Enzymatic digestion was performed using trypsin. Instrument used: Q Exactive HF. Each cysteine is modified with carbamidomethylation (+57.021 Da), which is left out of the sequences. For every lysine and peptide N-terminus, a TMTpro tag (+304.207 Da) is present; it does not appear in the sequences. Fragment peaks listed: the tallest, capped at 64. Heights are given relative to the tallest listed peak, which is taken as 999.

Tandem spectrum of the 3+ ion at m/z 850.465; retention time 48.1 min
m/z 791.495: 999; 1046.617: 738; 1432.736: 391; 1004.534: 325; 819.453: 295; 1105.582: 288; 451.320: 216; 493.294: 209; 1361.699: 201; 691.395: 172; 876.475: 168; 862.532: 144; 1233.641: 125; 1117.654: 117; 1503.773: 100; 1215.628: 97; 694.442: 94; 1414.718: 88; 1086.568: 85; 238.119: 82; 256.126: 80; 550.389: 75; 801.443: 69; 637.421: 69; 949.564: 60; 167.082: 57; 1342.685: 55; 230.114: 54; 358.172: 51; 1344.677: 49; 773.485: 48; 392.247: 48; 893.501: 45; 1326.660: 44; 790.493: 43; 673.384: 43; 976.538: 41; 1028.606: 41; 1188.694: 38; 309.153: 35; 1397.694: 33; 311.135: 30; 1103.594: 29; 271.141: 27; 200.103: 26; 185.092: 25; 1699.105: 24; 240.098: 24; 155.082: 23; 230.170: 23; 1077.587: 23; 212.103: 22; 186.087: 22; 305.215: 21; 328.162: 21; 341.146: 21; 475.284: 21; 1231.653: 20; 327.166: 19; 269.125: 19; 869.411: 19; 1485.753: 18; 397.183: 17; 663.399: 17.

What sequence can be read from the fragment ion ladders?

For the precursor at m/z 850.465 in charge state 3+, the neutral mass is 2548.373 Da.

Stepping through the y ions from the C-terminus, beginning from water plus a proton (19.018):
y1 451.320: +432.302 = K(+304.21)
y2 550.389: +99.069 = V
y3 637.421: +87.032 = S
y4 694.442: +57.021 = G
y5 791.495: +97.053 = P
y6 862.532: +71.037 = A
y7 949.564: +87.032 = S
y8 1046.617: +97.053 = P
y9 1117.654: +71.037 = A
y10 1188.694: +71.040 = A
Taking the last y ion from MH+ leaves 1360.69 = unidentified residues

b series | from N-terminus | start H+ (1.007):
b1 392.247: +391.240 = S with the terminal +304.21
b2 493.294: +101.047 = T
b4 691.395: +198.101 = a gap consistent with P + T
b5 819.453: +128.058 = Q
b6 876.475: +57.022 = G
b7 1004.534: +128.059 = Q
b8 1105.582: +101.048 = T
b9 1233.641: +128.059 = Q
b10 1361.699: +128.058 = Q
b11 1432.736: +71.037 = A
b12 1503.773: +71.037 = A

Reading, N- to C-terminus: ST[gap 198.101]QGQTQQAAPSAPGSVK (unresolved stretches are given as masses).

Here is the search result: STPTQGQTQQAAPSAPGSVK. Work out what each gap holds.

The gap of 198.101 is PT, calculated 198.100.
The whole peptide comes to 2548.374 Da, against 2548.373 measured.

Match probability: 0.99
Fragment matches:
451.320	y1
550.389	y2
637.421	y3
694.442	y4
791.495	y5
862.532	y6
949.564	y7
475.284	y7++
1046.617	y8
1117.654	y9
1188.694	y10
392.247	b1
493.294	b2
691.395	b4
819.453	b5
876.475	b6
1004.534	b7
1105.582	b8
1233.641	b9
1361.699	b10
1432.736	b11
1503.773	b12
773.485	y5-H2O
1028.606	y8-H2O
673.384	b4-H2O
801.443	b5-H2O
1215.628	b9-H2O
1344.677	b10-NH3
1414.718	b11-H2O
1485.753	b12-H2O
663.399	a4
976.538	a7
1077.587	a8
155.082	int(PG)
167.082	int(PS-H2O)
185.092	int(PS)
186.087	int(QG)
200.103	int(QA)
212.103	int(TQ-H2O)
230.114	int(TQ)
271.141	int(QAA)
327.166	int(PTQ)
328.162	int(QQA)
358.172	int(QTQ)
305.215	tag ion